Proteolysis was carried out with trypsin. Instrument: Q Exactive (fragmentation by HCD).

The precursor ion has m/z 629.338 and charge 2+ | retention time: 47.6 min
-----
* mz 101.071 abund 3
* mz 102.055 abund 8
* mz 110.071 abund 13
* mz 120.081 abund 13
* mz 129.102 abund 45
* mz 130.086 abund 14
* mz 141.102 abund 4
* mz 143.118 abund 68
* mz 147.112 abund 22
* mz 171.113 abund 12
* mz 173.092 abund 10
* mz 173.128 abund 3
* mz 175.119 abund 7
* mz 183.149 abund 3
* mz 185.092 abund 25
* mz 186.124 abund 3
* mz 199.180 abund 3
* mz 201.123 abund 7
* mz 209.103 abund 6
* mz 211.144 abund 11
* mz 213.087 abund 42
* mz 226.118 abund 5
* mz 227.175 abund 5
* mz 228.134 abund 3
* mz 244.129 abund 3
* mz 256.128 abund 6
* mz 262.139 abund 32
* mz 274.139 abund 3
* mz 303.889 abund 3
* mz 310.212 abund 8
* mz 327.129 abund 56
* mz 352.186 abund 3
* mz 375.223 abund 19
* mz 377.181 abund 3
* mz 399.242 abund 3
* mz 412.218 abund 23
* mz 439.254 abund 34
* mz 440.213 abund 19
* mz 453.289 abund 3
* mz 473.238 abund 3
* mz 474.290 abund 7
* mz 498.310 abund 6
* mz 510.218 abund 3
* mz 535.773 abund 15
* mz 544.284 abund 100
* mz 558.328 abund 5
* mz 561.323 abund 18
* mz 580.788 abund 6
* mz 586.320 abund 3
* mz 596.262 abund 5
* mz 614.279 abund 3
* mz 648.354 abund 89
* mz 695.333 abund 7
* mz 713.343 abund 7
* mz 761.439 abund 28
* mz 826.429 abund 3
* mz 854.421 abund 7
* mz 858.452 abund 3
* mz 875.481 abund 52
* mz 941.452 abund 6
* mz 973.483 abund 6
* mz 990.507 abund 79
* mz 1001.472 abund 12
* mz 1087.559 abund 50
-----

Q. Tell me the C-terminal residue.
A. K = lysine.

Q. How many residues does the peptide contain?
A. Number of residues: 12.

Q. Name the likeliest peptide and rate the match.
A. GLPDNISSVLN[+0.9840]K 99%

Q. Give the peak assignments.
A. 129.102 [y1-H2O]; 130.086 [y1-NH3]; 143.118 [a2]; 147.112 [y1]; 171.113 [b2]; 173.128 [internal IS-CO]; 183.149 [internal LP-CO]; 185.092 [internal PD-CO]; 201.123 [internal IS]; 211.144 [internal LP]; 213.087 [internal PD]; 228.134 [internal NI]; 244.129 [y2-H2O]; 256.128 [internal SSV-H2O]; 262.139 [y2]; 274.139 [internal SSV]; 327.129 [internal PDN]; 375.223 [y3]; 440.213 [internal LPDN]; 474.290 [y4]; 535.773 [y10-NH3++]; 544.284 [y10++]; 561.323 [y5]; 614.279 [internal PDNISS]; 648.354 [y6]; 761.439 [y7]; 858.452 [y8-NH3]; 875.481 [y8]; 973.483 [y9-NH3]; 990.507 [y9]; 1087.559 [y10]

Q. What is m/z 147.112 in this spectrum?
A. Assignment for m/z 147.112: y1, i.e. the last residue (K), charge 1+.

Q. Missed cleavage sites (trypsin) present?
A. No missed sites.

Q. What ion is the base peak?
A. The peak at m/z 544.284 is the ion y10++, which here means the last 10 residues (PDNISSVLNK), charge 2+.